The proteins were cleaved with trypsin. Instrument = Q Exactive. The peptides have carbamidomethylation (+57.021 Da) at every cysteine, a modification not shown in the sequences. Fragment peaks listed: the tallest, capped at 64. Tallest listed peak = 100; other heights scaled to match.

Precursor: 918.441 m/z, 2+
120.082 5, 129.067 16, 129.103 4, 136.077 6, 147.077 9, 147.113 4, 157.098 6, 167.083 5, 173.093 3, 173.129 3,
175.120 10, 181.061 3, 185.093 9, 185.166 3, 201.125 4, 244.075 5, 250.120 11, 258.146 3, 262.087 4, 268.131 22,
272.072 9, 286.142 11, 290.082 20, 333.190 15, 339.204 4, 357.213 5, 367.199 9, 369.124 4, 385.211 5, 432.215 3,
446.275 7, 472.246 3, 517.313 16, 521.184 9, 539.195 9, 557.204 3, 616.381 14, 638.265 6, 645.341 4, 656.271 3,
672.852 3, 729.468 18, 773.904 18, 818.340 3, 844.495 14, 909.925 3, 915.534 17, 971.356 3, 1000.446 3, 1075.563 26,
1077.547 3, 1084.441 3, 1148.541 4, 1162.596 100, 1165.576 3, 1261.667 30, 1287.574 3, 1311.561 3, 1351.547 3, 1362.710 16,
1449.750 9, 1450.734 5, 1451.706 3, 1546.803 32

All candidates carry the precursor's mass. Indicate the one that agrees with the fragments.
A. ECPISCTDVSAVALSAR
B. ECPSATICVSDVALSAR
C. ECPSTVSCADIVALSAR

It is C, ECPSTVSCADIVALSAR. Number of matched b and y ions: 9 for A, 11 for B and 16 for C.

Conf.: very high
Fragment ions: 175.120 -> y(1) | 333.190 -> y(3) | 446.275 -> y(4) | 517.313 -> y(5) | 616.381 -> y(6) | 729.468 -> y(7) | 844.495 -> y(8) | 915.534 -> y(9) | 1075.563 -> y(10) | 1162.596 -> y(11) | 1261.667 -> y(12) | 1362.710 -> y(13) | 1449.750 -> y(14) | 1546.803 -> y(15) | 773.904 -> y(15)²⁺ | 290.082 -> b(2) | 672.852 -> y(13)-H2O²⁺ | 272.072 -> b(2)-H2O | 369.124 -> b(3)-H2O | 557.204 -> b(5)-H2O | 656.271 -> b(6)-H2O | 262.087 -> a(2) | 909.925 -> precursor-NH3²⁺ | 157.098 -> internal PS-CO | 167.083 -> internal PS-H2O | 173.129 -> internal TV-CO | 185.093 -> internal PS | 201.125 -> internal TV | 268.131 -> internal PST-H2O | 286.142 -> internal PST | 385.211 -> internal PSTV | 472.246 -> internal PSTVS